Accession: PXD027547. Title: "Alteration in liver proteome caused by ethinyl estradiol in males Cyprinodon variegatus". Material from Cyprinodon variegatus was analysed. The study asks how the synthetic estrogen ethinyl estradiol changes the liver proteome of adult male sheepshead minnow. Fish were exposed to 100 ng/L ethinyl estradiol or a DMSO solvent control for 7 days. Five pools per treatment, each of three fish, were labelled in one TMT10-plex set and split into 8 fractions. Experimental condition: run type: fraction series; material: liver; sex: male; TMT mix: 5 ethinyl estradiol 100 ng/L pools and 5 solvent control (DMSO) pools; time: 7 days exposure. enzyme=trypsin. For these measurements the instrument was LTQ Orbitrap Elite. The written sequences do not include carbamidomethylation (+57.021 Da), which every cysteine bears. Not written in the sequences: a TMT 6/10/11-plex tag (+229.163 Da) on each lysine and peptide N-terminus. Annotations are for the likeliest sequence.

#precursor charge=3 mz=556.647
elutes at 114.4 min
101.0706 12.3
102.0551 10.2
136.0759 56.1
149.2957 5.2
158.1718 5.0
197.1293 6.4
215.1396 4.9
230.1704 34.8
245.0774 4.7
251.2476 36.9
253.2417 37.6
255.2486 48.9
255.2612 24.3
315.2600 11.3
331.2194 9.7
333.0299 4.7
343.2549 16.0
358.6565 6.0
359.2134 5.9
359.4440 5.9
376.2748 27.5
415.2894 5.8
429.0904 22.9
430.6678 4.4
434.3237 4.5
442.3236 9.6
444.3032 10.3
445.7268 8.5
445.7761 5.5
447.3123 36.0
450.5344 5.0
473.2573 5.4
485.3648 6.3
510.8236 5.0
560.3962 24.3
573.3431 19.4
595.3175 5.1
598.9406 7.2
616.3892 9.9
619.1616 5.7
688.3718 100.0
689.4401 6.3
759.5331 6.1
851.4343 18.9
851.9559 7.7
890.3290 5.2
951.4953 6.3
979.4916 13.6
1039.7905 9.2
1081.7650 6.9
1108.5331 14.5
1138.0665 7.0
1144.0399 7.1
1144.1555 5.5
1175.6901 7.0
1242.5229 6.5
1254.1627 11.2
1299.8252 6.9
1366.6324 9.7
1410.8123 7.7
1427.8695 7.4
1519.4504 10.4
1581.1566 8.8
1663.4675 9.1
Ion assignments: 376.2748 (y1 +K), 447.3123 (y2 +A), 560.3962 (y3 +L), 689.4401 (y4 +E), 331.2194 (b1 +T), 444.3032 (b2 +L), 573.3431 (b3 +E), 688.3718 (b4 +D), 851.4343 (b5 +Y), 979.4916 (b6 +Q), 1108.5331 (b7 +E), 951.4953 (a6), 101.0706 (imm. Q), 102.0551 (imm. E), 136.0759 (imm. Y), 230.1704 (intact tag)
Possible sequences:
1) TLEDYQELAK: confident
Elemental formula: C69[13C]8H124N14[15N]2O24; Explained intensity: 46%; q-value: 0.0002; Order not shown by the fragments: none